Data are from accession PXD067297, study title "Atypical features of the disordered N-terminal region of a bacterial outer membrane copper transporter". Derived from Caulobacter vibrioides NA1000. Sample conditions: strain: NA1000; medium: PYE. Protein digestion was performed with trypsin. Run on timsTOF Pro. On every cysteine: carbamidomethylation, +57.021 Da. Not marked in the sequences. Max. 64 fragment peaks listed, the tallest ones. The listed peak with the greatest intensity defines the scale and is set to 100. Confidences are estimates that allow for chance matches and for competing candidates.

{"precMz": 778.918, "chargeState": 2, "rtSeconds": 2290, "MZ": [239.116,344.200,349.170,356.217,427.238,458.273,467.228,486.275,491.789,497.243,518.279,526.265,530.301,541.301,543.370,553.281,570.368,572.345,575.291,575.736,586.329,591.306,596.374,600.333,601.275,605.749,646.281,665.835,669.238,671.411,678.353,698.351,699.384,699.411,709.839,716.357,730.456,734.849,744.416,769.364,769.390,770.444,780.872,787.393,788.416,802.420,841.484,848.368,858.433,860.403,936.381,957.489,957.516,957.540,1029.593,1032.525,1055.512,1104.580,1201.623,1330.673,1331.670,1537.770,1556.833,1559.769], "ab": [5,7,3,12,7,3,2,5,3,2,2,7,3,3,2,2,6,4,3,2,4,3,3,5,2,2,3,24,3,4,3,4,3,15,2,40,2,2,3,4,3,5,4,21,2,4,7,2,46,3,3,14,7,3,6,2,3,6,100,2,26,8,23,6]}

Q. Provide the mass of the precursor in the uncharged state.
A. 1555.821 Da, which is the difference m/z − 1.00728 multiplied by 2.

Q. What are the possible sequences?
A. LIEPFVAAPAQASDK
Confidence in the match: 99%
Could also be: none

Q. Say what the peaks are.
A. y3 (349.170), b3 (356.217), a5 (572.345), b5 (600.333), y13(2+) (665.835), a6 (671.411), y7-H2O (698.351), b6 (699.411), y7 (716.357), y8-H2O (769.390), b7 (770.444), y8 (787.393), b8 (841.484), y9 (858.433), y10 (957.489), y11 (1104.580), y12 (1201.623), y13 (1330.673), p (1556.833)